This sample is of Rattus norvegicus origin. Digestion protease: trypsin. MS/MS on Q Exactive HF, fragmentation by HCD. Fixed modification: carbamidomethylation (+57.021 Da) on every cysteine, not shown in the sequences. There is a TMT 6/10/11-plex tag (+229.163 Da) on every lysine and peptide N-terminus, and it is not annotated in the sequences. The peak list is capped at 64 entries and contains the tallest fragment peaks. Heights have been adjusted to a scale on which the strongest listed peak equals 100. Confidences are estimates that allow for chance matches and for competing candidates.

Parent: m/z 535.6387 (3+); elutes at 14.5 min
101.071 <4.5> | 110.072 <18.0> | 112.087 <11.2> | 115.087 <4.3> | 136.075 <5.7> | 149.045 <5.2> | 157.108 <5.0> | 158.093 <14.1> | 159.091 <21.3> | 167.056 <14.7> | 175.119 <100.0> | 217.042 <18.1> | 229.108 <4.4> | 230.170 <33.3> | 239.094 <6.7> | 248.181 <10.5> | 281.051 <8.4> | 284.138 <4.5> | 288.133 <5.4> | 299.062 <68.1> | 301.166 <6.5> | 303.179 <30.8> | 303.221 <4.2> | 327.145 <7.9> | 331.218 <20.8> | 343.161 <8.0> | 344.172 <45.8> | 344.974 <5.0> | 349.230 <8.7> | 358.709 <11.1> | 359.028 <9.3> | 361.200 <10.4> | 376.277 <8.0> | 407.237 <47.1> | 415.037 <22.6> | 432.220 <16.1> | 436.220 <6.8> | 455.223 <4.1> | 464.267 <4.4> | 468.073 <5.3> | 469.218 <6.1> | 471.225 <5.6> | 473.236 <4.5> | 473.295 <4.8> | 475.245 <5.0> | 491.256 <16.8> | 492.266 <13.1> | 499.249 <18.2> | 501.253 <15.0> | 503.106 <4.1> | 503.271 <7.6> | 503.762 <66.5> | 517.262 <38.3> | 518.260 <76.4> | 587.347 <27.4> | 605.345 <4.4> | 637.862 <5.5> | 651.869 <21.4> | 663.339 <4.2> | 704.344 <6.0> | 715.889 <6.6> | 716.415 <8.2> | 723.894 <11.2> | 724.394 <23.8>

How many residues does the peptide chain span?
It has 9 residues.

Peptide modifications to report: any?
No reportable modification.

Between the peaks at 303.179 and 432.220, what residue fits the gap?
A difference of 129.041 is observed; it matches glutamate (E), residue mass 129.043.

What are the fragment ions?
y1 = 175.119; y2 = 303.179; y3 = 432.220; b1 = 331.218; b4++ = 473.295; b6++ = 587.347; b7++ = 651.869; y1-H2O = 157.108; y1-NH3 = 158.093; a1 = 303.221; imm Q = 101.071; imm R-NH3 = 112.087; tag ion = 230.170

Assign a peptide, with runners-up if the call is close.
TKQEIDEQR
Estimated probability: 99%
Other candidates: n/a

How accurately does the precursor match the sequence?
The error is +0.5 ppm, given a calculated m/z of 535.6385.

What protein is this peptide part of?
Cerebellar degeneration-related protein 2 (Cdr2, A0A8I6GL37), residues 501 to 509.

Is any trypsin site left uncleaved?
The chain stayed uncut after K2, which makes 1.

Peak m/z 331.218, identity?
The signal at m/z 331.218 is annotated b1: the first residue (T), charge 1+.